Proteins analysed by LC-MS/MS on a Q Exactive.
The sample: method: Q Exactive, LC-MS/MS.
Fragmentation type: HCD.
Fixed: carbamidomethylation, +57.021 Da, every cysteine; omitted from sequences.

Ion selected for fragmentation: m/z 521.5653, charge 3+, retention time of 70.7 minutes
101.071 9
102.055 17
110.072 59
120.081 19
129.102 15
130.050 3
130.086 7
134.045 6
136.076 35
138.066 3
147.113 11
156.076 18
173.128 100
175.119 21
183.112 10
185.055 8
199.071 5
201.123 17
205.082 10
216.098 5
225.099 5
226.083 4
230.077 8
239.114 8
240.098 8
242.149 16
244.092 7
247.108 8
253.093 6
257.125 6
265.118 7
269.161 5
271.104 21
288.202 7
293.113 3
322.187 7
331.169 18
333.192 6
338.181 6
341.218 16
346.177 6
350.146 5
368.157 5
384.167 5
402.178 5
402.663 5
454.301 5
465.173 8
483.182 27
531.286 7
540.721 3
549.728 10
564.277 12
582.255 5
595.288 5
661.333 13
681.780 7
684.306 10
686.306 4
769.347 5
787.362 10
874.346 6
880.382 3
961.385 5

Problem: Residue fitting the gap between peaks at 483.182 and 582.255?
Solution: With a residue mass of 99.068, valine (V) matches the gap of 99.073.

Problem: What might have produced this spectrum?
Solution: SLYTHSYEVPDHD, probability 99%

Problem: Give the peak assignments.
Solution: immonium E at 102.055, immonium H at 110.072, y1 at 134.045, immonium Y at 136.076, a2 at 173.128, b2-H2O at 183.112, b2 at 201.123, internal-HS at 225.099, internal-TH at 239.114, internal-YT-H2O at 247.108, y2-H2O at 253.093, internal-YT at 265.118, y2 at 271.104, internal-YE at 293.113, b3-H2O at 346.177, internal-PDH at 350.146, internal-YTH-H2O at 384.167, internal-YTH at 402.178, y4-H2O at 465.173, y4 at 483.182, y9-H2O(2+) at 540.721, y9(2+) at 549.728, y5 at 582.255, y11(2+) at 681.780, y7 at 874.346, y8 at 961.385